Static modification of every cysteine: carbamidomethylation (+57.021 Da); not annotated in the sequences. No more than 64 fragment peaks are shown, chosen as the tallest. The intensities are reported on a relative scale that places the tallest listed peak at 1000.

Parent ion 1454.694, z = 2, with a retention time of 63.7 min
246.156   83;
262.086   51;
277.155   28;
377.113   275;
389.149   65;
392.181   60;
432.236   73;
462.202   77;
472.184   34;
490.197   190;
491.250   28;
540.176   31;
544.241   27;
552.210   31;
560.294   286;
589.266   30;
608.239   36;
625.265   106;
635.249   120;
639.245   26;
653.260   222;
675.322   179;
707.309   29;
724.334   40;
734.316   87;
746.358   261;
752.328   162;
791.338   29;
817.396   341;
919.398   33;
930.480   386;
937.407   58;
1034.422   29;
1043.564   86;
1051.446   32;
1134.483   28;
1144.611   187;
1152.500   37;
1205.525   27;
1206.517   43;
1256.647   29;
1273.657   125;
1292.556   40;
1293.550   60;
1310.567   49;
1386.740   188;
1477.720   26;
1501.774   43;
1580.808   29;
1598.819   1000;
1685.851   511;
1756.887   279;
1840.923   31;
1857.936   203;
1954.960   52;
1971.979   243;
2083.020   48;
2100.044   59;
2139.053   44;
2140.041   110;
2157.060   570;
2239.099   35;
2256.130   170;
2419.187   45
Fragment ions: {"246.156": "y_2 +AR", "432.236": "y_3 +W", "560.294": "y_4 +Q", "675.322": "y_5 +D", "746.358": "y_6 +A", "817.396": "y_7 +A", "930.480": "y_8 +L", "1043.564": "y_9 +I", "1144.611": "y_10 +T", "1273.657": "y_11 +E", "1386.740": "y_12 +L", "1501.774": "y_13 +D", "1598.819": "y_14 +P", "1685.851": "y_15 +S", "1756.887": "y_16 +A", "1857.936": "y_17 +T", "1971.979": "y_18 +N", "2100.044": "y_19 +Q", "2157.060": "y_20 +G", "2256.130": "y_21 +V", "2419.187": "y_22 +Y", "262.086": "b_2 +TC", "377.113": "b_3 +D", "490.197": "b_4 +L", "653.260": "b_5 +Y", "752.328": "b_6 +V", "937.407": "b_8 +GQ", "1051.446": "b_9 +N", "1152.500": "b_10 +T", "1310.567": "b_12 +AS", "1580.808": "y_14-H2O", "1840.923": "y_17-NH3", "1954.960": "y_18-NH3", "2083.020": "y_19-NH3", "2139.053": "y_20-H2O", "2140.041": "y_20-NH3", "2239.099": "y_21-NH3", "472.184": "b_4-H2O", "635.249": "b_5-H2O", "734.316": "b_6-H2O", "791.338": "b_7-H2O", "919.398": "b_8-H2O", "1034.422": "b_9-NH3", "1134.483": "b_10-H2O", "1205.525": "b_11-H2O", "1206.517": "b_11-NH3", "1292.556": "b_12-H2O", "1293.550": "b_12-NH3", "462.202": "a_4", "625.265": "a_5", "724.334": "a_6", "277.155": "int. LY", "389.149": "int. CDL", "392.181": "int. DLY", "491.250": "int. DLYV", "552.210": "int. CDLY"}
Putative IDs:
  TCDLYVGQNTASPDLETILAADQWAR, probability 99%
Elemental formula: C125H194N34O44S
Intensity explained: 97%
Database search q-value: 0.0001
Taxon: Synechocystis sp.
Order not fixed by the main ion series: T1-C2, A25-R26

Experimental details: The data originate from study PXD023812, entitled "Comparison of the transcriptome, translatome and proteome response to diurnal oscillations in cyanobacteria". The sample is from Synechocystis sp. PCC 6803 substr. GT-I. Sample conditions: strain: PCC 6803 substrain GT-I; material: cells; medium: BG-11; setting: turbidostat photobioreactor, artificial day-night light regime, 7% CO2. Proteolytic enzyme: trypsin. Setup: Q Exactive HF, HCD.